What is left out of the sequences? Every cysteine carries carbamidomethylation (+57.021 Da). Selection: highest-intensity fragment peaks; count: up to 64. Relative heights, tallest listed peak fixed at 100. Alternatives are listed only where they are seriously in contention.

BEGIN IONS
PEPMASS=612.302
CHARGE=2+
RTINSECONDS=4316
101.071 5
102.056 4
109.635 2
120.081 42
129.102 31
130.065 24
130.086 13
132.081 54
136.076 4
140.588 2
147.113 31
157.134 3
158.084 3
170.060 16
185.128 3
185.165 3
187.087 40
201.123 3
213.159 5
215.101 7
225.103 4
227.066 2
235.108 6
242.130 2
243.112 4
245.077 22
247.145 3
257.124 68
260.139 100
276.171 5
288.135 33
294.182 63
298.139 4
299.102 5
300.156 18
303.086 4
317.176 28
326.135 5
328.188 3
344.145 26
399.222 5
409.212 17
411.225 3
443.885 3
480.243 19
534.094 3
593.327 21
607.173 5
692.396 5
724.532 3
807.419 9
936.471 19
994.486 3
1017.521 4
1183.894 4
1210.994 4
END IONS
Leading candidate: TWEDVLADFK, 0.99
Modifications: none
Intensity explained: 62%
Bonds covered: 8 of 9
Ion assignments: 102.06 imm. E | 120.08 imm. F | 129.10 y1-H2O | 130.09 y1-NH3 | 147.11 y1 | 157.13 LA-CO internal | 185.13 LA internal | 185.17 VL-CO internal | 213.16 VL internal | 215.10 DV internal | 227.07 ED-H2O internal | 245.08 ED internal | 260.14 a2 | 276.17 y2-H2O | 288.14 b2 | 294.18 y2 | 300.16 LAD internal | 326.14 EDV-H2O internal | 328.19 DVL internal | 344.15 EDV internal | 399.22 DVLA internal | 409.21 y3 | 480.24 y4 | 593.33 y5 | 692.40 y6 | 807.42 y7 | 936.47 y8

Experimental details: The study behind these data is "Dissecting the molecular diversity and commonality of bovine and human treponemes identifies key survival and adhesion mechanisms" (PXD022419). Sample conditions: material: cell pellet. Enzymatic digestion was performed using trypsin. Measurements were performed with Q Exactive as the instrument.